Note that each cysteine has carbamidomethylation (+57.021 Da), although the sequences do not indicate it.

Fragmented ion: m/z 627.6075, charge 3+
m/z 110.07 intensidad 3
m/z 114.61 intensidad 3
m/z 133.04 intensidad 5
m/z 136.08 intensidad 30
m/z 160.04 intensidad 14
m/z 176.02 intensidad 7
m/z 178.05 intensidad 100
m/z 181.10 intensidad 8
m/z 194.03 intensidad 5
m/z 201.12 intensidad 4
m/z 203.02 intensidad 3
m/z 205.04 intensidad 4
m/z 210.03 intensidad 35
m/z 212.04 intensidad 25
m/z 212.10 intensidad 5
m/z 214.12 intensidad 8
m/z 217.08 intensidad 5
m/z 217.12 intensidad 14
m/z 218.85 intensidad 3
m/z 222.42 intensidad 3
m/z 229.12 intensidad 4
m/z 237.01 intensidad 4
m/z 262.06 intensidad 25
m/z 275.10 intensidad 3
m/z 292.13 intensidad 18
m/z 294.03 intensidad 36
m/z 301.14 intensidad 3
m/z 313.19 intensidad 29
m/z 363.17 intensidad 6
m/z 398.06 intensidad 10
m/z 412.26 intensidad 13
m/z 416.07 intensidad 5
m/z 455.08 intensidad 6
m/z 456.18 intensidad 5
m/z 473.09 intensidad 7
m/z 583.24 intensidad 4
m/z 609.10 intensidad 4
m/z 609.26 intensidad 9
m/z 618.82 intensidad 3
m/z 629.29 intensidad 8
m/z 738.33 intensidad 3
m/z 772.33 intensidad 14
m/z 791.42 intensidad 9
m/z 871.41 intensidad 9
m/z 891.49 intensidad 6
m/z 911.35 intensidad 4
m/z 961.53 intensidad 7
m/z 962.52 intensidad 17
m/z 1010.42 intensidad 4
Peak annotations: {"609.26": "y5", "772.33": "y6 +Y", "871.41": "y7 +V", "583.24": "b5", "911.35": "b8 +PAC", "456.18": "b8^2", "1010.42": "b9 +V", "217.12": "y2-NH3", "133.04": "a1", "110.07": "imm. H", "136.08": "imm. Y"}
Candidate: CGIHDPACVVYCNTSK
Chance of being right: 85%
PTMs: only the fixed ones
Chemical formula: C77H121N23O26S3
Precursor mass error: -0.5 ppm
Bonds covered: 5 of 15
Taxon: Homo sapiens
Precursor neutral mass: 1879.801 Da
Cleavage: one end was not made by the enzyme
Residues the ladder does not order: C1-D5, P6-C8, C12-K16

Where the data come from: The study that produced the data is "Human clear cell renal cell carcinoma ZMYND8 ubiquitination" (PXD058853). The sample was obtained from Homo sapiens. The study asks how the ubiquitin ligase adaptor SPOP modifies ZMYND8 in clear cell renal cell carcinoma and drives mTOR inhibitor resistance. For this dataset, tagged ZMYND8 was co-expressed with ubiquitin and SPOP in 293T cells and immunopurified (anti-HA or anti-Flag) to map ubiquitination sites. Experimental condition: strain: HEK293T; material: cell lysate immunoprecipitate; genotype: overexpression of tagged ZMYND8, ubiquitin and SPOP. Protease for the digest: trypsin. Acquisition was done on LTQ Orbitrap Elite. The peak lists were processed by MaxQuant, which moves fragments of known charge to their 1+ m/z.